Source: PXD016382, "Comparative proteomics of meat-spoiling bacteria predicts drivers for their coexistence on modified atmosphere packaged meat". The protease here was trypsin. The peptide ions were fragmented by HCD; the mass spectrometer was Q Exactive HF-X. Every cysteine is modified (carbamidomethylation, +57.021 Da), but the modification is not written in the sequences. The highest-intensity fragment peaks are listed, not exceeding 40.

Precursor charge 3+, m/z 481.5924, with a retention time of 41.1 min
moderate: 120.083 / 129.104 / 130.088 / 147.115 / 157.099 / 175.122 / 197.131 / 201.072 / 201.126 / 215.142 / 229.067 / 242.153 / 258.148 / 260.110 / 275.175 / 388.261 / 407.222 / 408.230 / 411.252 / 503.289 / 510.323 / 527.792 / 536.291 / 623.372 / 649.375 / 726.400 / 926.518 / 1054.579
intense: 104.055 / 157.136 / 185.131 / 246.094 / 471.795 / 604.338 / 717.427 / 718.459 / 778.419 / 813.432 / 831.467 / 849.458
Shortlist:
1) VGTMGALSTDVHVR	0.99
Mods: none
Formula: C60H103N19O20S
Calculated monoisotopic mass: 1441.7347 Da
Intensity explained: 30%
Bonds covered: 9 of 13
Protein: Purine nucleoside phosphorylase DeoD-type (deoD, A0A1D2K8X1)
Position in protein: 88-101
Species: Brochothrix thermosphacta
Observed mass: 1441.755 Da
Residues whose order the peaks leave open: V1-G2, G5-A6, T9-D10, H12-V13
Peak assignments: {"104.06": "Imm-M", "129.10": "a2", "157.10": "b2", "175.12": "y1", "242.15": "internal GAL", "258.15": "b3", "260.11": "internal MGA", "407.22": "y7++", "411.25": "y3", "510.32": "y4", "527.79": "y10++", "726.40": "y6", "813.43": "y7", "926.52": "y8", "1054.58": "y10"}
Likely also present: MNLTDLQK (2+), giving y1 147.12, b2 246.09, y2 275.18, y3 388.26, y4 503.29, y5 604.34, y6 717.43, y7 831.47